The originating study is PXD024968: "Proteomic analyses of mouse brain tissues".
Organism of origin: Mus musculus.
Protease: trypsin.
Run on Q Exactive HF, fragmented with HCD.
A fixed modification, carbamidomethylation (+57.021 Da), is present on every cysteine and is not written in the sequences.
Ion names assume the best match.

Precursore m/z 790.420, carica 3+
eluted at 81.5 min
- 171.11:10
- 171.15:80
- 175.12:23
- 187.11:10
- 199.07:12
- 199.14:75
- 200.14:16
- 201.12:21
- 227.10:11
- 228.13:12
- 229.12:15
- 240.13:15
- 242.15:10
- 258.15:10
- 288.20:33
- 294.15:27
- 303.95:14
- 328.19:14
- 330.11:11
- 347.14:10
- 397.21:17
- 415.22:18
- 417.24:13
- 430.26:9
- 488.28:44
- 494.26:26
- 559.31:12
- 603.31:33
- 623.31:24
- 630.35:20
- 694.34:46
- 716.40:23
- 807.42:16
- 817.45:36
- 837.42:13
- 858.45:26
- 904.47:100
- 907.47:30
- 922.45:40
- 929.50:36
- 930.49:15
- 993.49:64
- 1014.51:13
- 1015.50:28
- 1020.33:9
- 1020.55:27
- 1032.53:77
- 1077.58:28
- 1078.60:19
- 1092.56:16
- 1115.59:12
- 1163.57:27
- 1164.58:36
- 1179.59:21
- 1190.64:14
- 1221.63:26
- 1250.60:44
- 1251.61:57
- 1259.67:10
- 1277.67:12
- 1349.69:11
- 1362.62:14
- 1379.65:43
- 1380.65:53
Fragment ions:
m/z 993.49: y9+
m/z 694.34: y6+
m/z 922.45: y8+
m/z 929.50: b18-H2O++
m/z 907.47: b8+
m/z 1077.58: b10+
m/z 294.15: y2+
m/z 1020.55: b9+
m/z 858.45: y8-CH4SO+
m/z 494.26: y4+
m/z 623.31: y5+
m/z 1179.59: y11+
m/z 1092.56: y10+
m/z 807.42: y7+
m/z 240.13: int. GLS-H2O
m/z 1190.64: b11+
m/z 1115.59: y11-CH4SO+
m/z 559.31: y5-CH4SO+
m/z 1349.69: y13+
m/z 258.15: int. GLS
m/z 242.15: int. AIG
m/z 1259.67: b12-H2O+
m/z 430.26: y4-CH4SO+
Call: LKGYTSWAIGLSVADLAESIM[+15.9949]K
Est. probability: 99%
Chemical formula: C107H173N25O33S
Explained intensity: 31%
Protein match: L-lactate dehydrogenase A chain (Ldha, P06151)
Residues: 244-265
Precursor neutral mass: 2368.238 Da
Probably mixed in: VVESMQSTLDAEIR (2+), giving y1+ 175.12, b2+ 199.14, y2+ 288.20, b3+ 328.19, b4+ 415.22, y3+ 417.24, y4+ 488.28, y5+ 603.31, y6+ 716.40, y8+ 904.47, y9+ 1032.53, y10+ 1163.57, y11+ 1250.60, y12+ 1379.65